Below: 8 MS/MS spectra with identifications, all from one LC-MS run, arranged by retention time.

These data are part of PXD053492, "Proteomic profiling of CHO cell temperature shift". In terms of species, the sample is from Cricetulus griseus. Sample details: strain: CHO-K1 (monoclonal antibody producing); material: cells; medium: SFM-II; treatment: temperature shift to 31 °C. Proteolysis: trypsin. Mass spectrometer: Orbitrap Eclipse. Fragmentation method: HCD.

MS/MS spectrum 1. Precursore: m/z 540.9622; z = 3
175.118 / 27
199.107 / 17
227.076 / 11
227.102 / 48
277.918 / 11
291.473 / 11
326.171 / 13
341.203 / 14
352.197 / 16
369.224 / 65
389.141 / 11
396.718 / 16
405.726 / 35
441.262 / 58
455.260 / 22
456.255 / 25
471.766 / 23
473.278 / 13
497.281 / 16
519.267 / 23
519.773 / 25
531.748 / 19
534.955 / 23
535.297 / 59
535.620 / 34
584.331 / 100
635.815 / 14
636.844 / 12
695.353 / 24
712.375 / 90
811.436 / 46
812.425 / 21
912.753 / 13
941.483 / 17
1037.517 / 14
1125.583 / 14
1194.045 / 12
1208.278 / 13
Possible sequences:
#1 RVEAKPEVQSQPPR - 0.99
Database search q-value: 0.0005
Termini: one end was not made by the enzyme
Peak labels:
175.118: y1
199.107: int(PE-CO)
227.102: int(PE)
326.171: int(PEV)
341.203: b6++
352.197: y3-NH3
369.224: y3
396.718: b7-H2O++
405.726: b7++
455.260: b8++
456.255: b4
497.281: y4
519.267: y9++
519.773: y9++ 13C
534.955: precursor-H2O+++
535.297: precursor-NH3+++
695.353: y6-NH3
712.375: y6
811.436: y7
1037.517: y9

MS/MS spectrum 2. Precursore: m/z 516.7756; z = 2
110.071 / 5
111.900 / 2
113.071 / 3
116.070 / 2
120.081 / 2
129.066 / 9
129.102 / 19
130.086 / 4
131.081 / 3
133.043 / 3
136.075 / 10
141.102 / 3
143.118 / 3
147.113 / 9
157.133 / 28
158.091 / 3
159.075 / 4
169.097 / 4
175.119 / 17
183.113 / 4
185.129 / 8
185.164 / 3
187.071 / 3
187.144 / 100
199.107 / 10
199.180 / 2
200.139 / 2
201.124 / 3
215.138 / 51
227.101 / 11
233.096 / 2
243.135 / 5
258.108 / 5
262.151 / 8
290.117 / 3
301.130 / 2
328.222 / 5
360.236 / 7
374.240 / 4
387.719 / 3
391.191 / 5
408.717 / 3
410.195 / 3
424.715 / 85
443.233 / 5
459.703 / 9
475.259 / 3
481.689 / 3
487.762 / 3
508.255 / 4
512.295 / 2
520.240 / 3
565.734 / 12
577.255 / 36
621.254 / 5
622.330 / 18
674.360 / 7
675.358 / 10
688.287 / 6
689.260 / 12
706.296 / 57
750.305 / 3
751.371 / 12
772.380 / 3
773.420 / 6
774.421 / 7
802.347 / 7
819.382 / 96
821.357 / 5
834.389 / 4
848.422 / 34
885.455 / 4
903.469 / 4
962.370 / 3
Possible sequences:
#1 ALPEFDGKR - 0.99
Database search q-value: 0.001
Protein: Endoplasmin (Hsp90b1, G3HQM6)
Protein positions: 579-587
Termini: one end was not made by the enzyme
Peak labels:
120.081: Imm-F
157.133: a2
158.091: y1-NH3
175.119: y1
185.129: b2
360.236: y3
424.715: y7++
475.259: y4
622.330: y5
751.371: y6
848.422: y7

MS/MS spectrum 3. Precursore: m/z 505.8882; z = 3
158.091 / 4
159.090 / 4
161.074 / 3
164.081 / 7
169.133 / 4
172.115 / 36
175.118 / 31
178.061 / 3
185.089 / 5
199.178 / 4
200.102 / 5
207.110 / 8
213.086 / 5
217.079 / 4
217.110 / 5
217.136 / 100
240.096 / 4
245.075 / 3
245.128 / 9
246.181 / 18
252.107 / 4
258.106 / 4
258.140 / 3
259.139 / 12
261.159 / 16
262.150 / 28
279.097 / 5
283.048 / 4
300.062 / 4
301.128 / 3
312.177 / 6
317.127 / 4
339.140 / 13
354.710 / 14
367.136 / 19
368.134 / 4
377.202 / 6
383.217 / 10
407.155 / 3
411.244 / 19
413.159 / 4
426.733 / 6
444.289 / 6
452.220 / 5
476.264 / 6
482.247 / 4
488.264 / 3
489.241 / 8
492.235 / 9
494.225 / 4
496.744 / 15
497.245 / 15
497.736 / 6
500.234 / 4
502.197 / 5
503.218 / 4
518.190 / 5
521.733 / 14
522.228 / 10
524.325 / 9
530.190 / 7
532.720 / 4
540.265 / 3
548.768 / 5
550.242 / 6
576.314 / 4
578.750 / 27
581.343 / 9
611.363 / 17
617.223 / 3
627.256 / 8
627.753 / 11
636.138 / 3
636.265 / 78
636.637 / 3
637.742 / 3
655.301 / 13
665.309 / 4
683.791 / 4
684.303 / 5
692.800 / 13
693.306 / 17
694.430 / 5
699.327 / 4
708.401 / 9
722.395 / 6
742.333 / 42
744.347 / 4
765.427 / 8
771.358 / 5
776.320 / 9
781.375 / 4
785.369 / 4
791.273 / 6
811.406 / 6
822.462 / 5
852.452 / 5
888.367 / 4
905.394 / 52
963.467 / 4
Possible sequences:
#1 MIN(+0.98)GGHYSYTESR - 0.99
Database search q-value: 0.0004
Protein: protein deglycase (Park7, G3IEU2)
Protein positions: 133-145
Peak labels:
158.091: y1-NH3
175.118: y1
217.079: int(ES)
217.136: a2
245.128: b2
252.107: int(GGH)
262.150: y2
301.128: int(HY)
367.136: int(N(+0.98)GGH)
492.235: y4
521.733: y8++
550.242: y9++
578.750: y10++
627.256: y11-H2O++
627.753: b11++
636.265: y11++
655.301: y5
692.800: y12++
693.306: y12++ 13C
742.333: y6
888.367: y7-NH3
905.394: y7

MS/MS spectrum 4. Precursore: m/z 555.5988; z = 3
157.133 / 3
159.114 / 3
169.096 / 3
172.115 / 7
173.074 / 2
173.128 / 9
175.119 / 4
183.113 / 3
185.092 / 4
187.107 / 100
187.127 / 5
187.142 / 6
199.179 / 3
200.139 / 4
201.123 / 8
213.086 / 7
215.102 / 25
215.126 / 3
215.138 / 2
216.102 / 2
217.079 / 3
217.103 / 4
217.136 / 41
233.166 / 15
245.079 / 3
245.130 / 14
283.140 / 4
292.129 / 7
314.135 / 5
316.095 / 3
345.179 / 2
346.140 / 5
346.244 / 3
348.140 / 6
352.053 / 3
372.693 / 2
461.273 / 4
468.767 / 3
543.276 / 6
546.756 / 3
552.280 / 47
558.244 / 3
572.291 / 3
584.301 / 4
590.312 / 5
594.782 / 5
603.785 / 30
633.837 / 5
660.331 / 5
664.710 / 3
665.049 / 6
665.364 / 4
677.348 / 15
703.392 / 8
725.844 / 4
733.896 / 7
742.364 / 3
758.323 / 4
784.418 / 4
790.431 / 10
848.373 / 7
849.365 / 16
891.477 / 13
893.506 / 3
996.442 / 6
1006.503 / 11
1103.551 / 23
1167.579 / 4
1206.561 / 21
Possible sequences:
#1 DVMICPDTSLEDAKK - 0.99
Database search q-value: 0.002
Protein: protein deglycase (Park7, G3IEU2)
Protein positions: 49-63
Peak labels:
173.128: int(SL-CO)
183.113: int(SL-H2O)
185.092: int(PD-CO)
187.107: a2
200.139: int(AK)
201.123: int(SL)
213.086: int(PD)
215.102: b2
217.136: int(MI-CO)
245.130: int(MI)
314.135: int(PDT)
316.095: int(CPD)
346.140: b3
346.244: y3
348.140: int(MIC)
461.273: y4
543.276: y10-H2O++
552.280: y10++
590.312: y5
594.782: y11-H2O++
603.785: y11++
660.331: y12++
703.392: y6
725.844: y13++
790.431: y7
891.477: y8
1006.503: y9
1103.551: y10
1206.561: y11

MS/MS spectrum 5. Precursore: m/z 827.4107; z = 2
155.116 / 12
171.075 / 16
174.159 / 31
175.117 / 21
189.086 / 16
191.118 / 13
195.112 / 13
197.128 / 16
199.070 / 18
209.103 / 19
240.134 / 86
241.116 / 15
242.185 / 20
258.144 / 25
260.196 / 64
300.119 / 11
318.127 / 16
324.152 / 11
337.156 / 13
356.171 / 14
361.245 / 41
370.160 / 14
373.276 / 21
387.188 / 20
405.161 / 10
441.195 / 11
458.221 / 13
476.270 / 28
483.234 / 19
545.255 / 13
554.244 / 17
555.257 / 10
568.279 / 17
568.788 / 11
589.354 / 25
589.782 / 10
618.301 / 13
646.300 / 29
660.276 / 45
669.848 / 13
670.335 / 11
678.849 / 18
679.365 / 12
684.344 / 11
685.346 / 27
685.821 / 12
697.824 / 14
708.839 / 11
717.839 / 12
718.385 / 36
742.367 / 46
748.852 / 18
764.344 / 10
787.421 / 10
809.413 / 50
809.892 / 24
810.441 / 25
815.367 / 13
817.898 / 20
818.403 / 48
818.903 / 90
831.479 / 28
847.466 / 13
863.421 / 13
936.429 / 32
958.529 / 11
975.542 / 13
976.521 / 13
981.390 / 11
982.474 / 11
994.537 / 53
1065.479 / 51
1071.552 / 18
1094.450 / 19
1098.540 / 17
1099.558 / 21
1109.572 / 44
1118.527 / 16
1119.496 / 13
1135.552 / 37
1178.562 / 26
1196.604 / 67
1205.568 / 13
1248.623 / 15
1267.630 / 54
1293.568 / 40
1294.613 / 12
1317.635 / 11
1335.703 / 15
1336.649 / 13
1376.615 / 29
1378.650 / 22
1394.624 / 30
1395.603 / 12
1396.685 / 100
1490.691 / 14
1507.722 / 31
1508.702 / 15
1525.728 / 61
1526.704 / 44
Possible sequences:
#1 KEEASDYLELDTIK - 0.99
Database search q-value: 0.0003
Protein: Endoplasmin (Hsp90b1, G3HQM6)
Protein positions: 252-265
Termini: one end was not made by the enzyme
Peak labels:
240.134: b2-H2O
241.116: b2-NH3
242.185: y2-H2O
258.144: b2
260.196: y2
361.245: y3
370.160: b3-NH3
387.188: b3
441.195: b4-NH3
458.221: b4
476.270: y4
545.255: b5
589.354: y5
589.782: b10++
660.276: b6
697.824: b12++
718.385: y6
818.403: precursor-H2O++
818.903: precursor-NH3++
831.479: y7
936.429: b8
976.521: y8-H2O
994.537: y8
1065.479: b9
1109.572: y9
1178.562: b10
1196.604: y10
1267.630: y11
1293.568: b11
1376.615: b12-H2O
1378.650: y12-H2O
1394.624: b12
1396.685: y12
1490.691: b13-NH3
1507.722: b13
1508.702: y13-NH3
1525.728: y13

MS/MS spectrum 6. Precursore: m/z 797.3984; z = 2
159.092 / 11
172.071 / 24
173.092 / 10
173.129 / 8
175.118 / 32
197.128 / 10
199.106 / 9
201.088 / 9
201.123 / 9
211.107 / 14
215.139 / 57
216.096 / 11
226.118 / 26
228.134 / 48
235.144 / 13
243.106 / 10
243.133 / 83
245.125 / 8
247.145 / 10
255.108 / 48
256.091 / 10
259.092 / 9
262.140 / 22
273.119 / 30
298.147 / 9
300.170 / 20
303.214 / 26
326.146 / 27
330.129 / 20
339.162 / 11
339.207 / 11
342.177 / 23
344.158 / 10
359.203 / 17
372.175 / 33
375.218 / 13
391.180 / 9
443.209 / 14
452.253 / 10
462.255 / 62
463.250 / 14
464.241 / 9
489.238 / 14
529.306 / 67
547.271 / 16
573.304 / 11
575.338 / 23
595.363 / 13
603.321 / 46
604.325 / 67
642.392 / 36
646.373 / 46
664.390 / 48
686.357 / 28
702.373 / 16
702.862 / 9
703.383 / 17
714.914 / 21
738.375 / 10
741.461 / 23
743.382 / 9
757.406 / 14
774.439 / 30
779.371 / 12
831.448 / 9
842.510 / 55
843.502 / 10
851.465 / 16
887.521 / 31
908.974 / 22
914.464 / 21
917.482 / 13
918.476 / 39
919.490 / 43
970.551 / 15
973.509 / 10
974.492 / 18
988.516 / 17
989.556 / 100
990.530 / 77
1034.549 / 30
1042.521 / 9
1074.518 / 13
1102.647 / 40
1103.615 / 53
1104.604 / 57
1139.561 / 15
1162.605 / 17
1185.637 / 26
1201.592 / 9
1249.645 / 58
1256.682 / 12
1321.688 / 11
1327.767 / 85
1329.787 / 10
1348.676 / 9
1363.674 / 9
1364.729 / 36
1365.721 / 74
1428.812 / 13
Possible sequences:
#1 GNTASQM(+15.99)IQALSLDK selected as M+1 - 0.99
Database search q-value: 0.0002
Peak labels:
172.071: b2
245.125: a3
255.108: b3-H2O
256.091: b3-NH3
262.140: y2
273.119: b3
326.146: b4-H2O
344.158: b4
375.218: y3
462.255: y4
573.304: y10-NH3++
575.338: y5
646.373: y6
702.373: y13-H2O++
702.862: y13-NH3++
757.406: y7-NH3
774.439: y7
887.521: y8
970.551: y9-CH4SO
1034.549: y9
1162.605: y10
1249.645: y11
1256.682: y12-CH4SO

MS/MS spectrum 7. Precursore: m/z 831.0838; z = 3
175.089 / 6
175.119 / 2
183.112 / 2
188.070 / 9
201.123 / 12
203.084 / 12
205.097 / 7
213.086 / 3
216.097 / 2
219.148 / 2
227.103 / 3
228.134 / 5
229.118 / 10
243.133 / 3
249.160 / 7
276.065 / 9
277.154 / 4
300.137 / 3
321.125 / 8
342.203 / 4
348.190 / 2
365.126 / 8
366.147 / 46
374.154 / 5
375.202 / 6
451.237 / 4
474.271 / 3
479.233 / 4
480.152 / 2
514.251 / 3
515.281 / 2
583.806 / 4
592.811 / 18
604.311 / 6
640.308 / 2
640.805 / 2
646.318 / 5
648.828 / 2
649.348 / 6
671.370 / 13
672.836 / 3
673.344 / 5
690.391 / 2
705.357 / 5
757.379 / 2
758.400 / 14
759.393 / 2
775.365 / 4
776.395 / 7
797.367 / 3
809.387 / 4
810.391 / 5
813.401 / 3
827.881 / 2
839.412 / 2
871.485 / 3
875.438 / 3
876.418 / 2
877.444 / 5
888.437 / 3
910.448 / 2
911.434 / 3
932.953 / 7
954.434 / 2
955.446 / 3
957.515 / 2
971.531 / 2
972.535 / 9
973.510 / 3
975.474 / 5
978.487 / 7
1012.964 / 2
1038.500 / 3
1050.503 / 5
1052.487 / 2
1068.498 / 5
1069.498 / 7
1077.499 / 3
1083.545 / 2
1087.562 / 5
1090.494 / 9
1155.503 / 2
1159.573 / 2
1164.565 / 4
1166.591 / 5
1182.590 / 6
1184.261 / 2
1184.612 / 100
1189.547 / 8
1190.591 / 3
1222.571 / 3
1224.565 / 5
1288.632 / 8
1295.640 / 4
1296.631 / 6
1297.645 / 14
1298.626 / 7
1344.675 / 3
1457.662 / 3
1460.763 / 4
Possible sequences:
#1 DLLN(+0.98)GVKPQDVDFATTATPTQMK - 0.85
Protein: CCA tRNA nucleotidyltransferase 1, mitochondrial (Trnt1, G3H337)
Protein positions: 68-90
Peak labels:
201.123: a2
229.118: b2
342.203: b3
514.251: b5
604.311: y5
705.357: y6
757.379: b14++
776.395: y7
877.444: y8
978.487: y9
1164.565: b22-NH3++
1295.640: b12

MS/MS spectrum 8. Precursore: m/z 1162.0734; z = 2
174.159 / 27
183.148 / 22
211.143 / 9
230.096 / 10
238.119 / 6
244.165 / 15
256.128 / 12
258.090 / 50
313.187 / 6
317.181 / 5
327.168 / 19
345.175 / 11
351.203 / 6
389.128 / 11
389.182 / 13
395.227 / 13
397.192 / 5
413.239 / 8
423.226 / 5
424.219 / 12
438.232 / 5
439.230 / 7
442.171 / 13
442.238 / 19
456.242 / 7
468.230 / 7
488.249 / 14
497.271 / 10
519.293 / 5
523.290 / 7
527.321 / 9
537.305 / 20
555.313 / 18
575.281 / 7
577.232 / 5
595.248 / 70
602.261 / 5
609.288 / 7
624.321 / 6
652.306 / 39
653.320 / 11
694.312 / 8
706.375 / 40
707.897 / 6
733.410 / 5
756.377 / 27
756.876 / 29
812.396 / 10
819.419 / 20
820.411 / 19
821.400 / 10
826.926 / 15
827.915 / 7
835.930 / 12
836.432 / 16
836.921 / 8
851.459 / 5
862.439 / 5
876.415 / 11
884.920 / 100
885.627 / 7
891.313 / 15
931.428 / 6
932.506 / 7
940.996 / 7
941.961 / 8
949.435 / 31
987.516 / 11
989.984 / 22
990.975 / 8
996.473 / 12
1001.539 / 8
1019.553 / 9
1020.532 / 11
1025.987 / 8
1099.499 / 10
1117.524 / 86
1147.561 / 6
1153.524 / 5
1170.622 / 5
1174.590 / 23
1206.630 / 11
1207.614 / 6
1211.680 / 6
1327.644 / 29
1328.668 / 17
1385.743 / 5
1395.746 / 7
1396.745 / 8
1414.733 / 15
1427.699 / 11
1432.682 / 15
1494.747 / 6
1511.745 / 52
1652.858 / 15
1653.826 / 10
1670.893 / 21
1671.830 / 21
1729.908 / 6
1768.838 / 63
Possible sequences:
#1 VSSAPIPC(+57.02)PSPIPAPSAVPSS(+79.97)PK - 0.95
Peak labels:
183.148: int(PI-CO)
211.143: int(PI)
230.096: int(PC(+57.02)-CO)
244.165: y2
256.128: b3-H2O
258.090: int(PC(+57.02))
313.187: y3-H3PO4
317.181: a4
327.168: b4-H2O
345.175: b4
395.227: int(PSPI)
424.219: b5-H2O
468.230: int(PIPC(+57.02))
497.271: y5-H3PO4
523.290: int(PAPSAV)
527.321: a6
537.305: b6-H2O
555.313: b6
577.232: y5-H2O
595.248: y5
652.306: int(PIPC(+57.02)PS)
694.312: y6
756.377: y15++
756.876: y15++ 13C
812.396: b8
835.930: y17-H3PO4++
836.432: y17-H3PO4++ 13C
851.459: y9-H3PO4
876.415: y17-NH3++
884.920: y17++
931.428: y9-H2O
940.996: y19-H3PO4++
949.435: y9
989.984: y19++
996.473: b10
1019.553: y11-H3PO4
1117.524: y11
1511.745: y15
1768.838: y17